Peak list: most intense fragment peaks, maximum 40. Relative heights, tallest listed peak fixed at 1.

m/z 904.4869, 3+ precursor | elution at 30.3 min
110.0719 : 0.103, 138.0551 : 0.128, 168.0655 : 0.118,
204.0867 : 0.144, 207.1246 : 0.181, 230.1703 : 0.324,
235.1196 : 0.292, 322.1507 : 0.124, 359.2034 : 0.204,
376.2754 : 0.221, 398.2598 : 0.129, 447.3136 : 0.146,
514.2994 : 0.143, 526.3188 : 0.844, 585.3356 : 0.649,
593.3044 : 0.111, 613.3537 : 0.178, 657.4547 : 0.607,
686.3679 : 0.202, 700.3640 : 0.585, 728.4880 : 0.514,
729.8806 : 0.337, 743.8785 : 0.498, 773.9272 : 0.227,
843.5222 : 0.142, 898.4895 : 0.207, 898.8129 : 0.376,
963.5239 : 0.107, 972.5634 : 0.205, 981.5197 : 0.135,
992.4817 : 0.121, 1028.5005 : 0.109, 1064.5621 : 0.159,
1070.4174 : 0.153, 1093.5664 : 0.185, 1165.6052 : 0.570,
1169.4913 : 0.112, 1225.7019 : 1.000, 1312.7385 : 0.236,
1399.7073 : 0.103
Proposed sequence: (tmt)-PAQPPSAGETPHSPGVEDAPIAK(tmt)
Est. probability: 99%
Mods: a TMT 6/10/11-plex tag on the N-terminus and a TMT 6/10/11-plex tag on K23 | Elemental formula: C114[13C]8H193N29[15N]2O38 | Calculated monoisotopic mass: 2710.4332 Da | Precursor mass error: +2.1 ppm | Share of listed intensity explained: 76% | Backbone bonds with an ion: 12 of 22 | Protein match: LIM domain and actin-binding protein 1 (Lima1, F1LR10) | Organism: Rattus norvegicus | Measured neutral mass: 2710.439 Da
Fragment matches:
  110.0719 imm H
  207.1246 int PH-CO
  230.1703 intact tag
  235.1196 int PH
  322.1507 int PHS
  376.2754 y1
  398.2598 b2
  447.3136 y2
  526.3188 b3
  613.3537 y10(2+)
  657.4547 y4
  700.3640 b12(2+)
  728.4880 y5
  743.8785 b13(2+)
  773.9272 y13(2+)
  843.5222 y6
  898.4895 precursor-H2O(3+)
  898.8129 precursor-NH3(3+)
  972.5634 y7
  992.4817 b18(2+)
  1064.5621 b9
  1093.5664 y20(2+)
  1165.6052 b10
  1225.7019 y10
  1312.7385 y11
  1399.7073 b12

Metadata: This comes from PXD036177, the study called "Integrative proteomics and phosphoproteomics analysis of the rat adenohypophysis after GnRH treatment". Origin (species): Rattus norvegicus. Sample details: material: adenohypophysis; multiplexed conditions: negative control and GnRH (gonadorelin) treated. Proteolysis: trypsin. Recorded with HCD fragmentation (instrument: Q Exactive HF).